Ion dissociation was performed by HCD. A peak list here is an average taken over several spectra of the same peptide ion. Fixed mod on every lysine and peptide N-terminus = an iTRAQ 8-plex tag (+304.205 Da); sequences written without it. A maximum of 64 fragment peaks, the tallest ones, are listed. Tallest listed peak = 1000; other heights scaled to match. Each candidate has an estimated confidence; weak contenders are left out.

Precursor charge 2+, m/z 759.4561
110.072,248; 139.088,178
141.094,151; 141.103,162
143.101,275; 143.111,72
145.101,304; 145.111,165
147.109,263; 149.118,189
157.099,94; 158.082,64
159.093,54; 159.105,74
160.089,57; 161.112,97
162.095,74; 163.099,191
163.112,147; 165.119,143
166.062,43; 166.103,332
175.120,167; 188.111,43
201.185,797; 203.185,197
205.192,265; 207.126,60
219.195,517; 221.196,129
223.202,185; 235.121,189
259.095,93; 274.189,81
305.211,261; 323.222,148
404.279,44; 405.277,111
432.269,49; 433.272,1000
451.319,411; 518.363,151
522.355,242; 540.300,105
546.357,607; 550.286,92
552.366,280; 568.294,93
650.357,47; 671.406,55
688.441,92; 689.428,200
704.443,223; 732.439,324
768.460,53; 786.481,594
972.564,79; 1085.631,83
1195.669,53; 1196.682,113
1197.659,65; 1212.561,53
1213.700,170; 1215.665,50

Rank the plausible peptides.
QLWPHTK
Confidence: 99%

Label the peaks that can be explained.
433.27 is b(1), 546.36 is b(2), 786.48 is y(4), 451.32 is y(1), 732.44 is b(3), 552.37 is y(2), 305.21 is intact tag, 110.07 is imm(H), 704.44 is a(3), 689.43 is y(3), 518.36 is a(2), 405.28 is a(1), 1085.63 is y(6), 972.56 is y(5), 671.41 is y(3)-18, 159.09 is imm(W), 768.46 is y(4)-18